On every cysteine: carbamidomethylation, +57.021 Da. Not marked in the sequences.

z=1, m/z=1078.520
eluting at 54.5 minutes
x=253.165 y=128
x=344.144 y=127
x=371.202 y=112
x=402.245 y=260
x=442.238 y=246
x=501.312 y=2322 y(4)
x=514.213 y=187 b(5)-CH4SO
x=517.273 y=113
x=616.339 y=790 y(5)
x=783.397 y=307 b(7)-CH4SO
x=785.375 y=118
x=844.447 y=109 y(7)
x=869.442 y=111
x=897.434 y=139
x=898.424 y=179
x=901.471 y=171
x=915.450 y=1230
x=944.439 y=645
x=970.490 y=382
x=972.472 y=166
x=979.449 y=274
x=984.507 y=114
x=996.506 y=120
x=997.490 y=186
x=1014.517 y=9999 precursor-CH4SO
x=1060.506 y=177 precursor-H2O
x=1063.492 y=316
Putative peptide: SM[Oxidation]LDDLRNV
Confidence: 0.90
Alternative assignments: none in contention
Formula: C43H75N13O17S; Calculated mass: 1077.5125 Da; Share of listed intensity explained: 73%; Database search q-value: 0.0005; Protein match: Integrin beta-2 (ITGB2, P05107); Measured neutral mass: 1077.513 Da

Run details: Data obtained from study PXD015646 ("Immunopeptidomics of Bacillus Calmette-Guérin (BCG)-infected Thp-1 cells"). The peptides went into the measurement without being digested by a protease. Data acquired on Orbitrap Fusion Lumos.